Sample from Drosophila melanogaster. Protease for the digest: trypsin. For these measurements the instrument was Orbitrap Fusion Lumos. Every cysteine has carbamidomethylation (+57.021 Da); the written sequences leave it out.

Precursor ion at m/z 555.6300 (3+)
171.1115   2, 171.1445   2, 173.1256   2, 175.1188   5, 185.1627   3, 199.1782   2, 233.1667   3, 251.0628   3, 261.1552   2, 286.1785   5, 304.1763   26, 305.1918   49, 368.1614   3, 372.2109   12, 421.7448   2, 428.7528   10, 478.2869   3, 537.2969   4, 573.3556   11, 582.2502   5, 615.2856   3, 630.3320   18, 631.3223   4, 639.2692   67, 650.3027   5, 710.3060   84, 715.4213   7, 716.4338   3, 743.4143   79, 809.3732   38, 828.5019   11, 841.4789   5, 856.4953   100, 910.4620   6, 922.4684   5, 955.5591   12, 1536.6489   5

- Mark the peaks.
  171.1115 internal-GL | 175.1188 y1 | 372.2109 b7++ | 428.7528 b8++ | 478.2869 b9++ | 582.2502 y4 | 630.3320 b6 | 639.2692 y5 | 710.3060 y6 | 715.4213 a7 | 743.4143 b7 | 809.3732 y7 | 828.5019 a8 | 856.4953 b8 | 955.5591 b9

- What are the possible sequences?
  RPYGVGLLVAGYDER
Estimated probability: 99%

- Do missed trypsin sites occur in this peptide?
  The peptide contains none.

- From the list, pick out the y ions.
  y1, y4, y5, y6 and y7.

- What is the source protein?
  Proteasome subunit alpha type-1 (Prosalpha6, P12881), residues 126 to 140.

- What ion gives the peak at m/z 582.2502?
  m/z 582.2502 corresponds to y4, i.e. the last 4 residues (YDER), charge 1+.